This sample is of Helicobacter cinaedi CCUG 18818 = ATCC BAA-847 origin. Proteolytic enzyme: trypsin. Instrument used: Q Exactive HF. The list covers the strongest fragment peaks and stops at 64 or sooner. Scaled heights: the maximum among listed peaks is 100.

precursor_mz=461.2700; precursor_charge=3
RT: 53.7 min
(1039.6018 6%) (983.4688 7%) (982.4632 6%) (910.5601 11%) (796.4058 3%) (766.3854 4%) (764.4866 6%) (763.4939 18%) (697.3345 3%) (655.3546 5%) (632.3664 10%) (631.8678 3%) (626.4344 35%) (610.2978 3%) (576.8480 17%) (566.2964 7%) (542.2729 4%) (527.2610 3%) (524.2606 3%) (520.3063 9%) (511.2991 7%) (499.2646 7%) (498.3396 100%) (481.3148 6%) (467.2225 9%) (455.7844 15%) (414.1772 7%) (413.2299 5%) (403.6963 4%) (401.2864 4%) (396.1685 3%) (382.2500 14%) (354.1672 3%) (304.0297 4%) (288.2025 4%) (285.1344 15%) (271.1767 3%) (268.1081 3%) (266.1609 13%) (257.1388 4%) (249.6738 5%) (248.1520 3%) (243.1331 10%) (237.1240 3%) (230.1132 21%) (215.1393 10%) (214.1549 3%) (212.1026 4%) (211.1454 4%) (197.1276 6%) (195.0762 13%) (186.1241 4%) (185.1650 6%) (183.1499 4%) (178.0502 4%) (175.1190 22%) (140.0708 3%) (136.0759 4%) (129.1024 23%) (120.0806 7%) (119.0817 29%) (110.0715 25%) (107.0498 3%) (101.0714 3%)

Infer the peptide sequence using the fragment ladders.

From precursor m/z 461.2700 and charge 3+, the neutral mass comes to 1380.788 Da.

y series, read from the C-terminus, beginning at water plus a proton (19.018):
y1 175.1190: +156.1012 = R
y2 288.2025: +113.0835 = L/I
y3 401.2864: +113.0839 = L/I
y4 498.3396: +97.0532 = P
y5 626.4344: +128.0948 = K
y6 763.4939: +137.0595 = H
y7 910.5601: +147.0662 = F
y8 1039.6018: +129.0417 = E
Spacing between the final y ion and MH+: 342.19 = possibly R + W

Partial sequence: <342.19>EFHKPLLR. I and L are not distinguished.

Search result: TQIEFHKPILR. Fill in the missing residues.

The gap of 342.19 is TQI, calculated 342.190.
Peptide mass: 1380.788 Da (calculated).

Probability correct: 99%
Peak identities:
- y1, 175.1190
- y2, 288.2025
- y3, 401.2864
- y4, 498.3396
- y4^2, 249.6738
- y5, 626.4344
- y6, 763.4939
- y6^2, 382.2500
- y7, 910.5601
- y7^2, 455.7844
- y8, 1039.6018
- y8^2, 520.3063
- y9^2, 576.8480
- b2, 230.1132
- y2-NH3, 271.1767
- y4-NH3, 481.3148
- y8-H2O^2, 511.2991
- y10-H2O^2, 631.8678
- y10-NH3^2, 632.3664
- b2-H2O, 212.1026
- int. PI-CO, 183.1499
- int. PI, 211.1454
- int. IE-CO, 215.1393
- int. IE, 243.1331
- int. FH-CO, 257.1388
- int. HK, 266.1609
- int. FH, 285.1344
- int. EFH-H2O, 396.1685
- int. FHK, 413.2299
- int. EFH, 414.1772
- int. IEFH, 527.2610
- int. EFHK, 542.2729
- Q immonium, 101.0714
- H immonium, 110.0715
- F immonium, 120.0806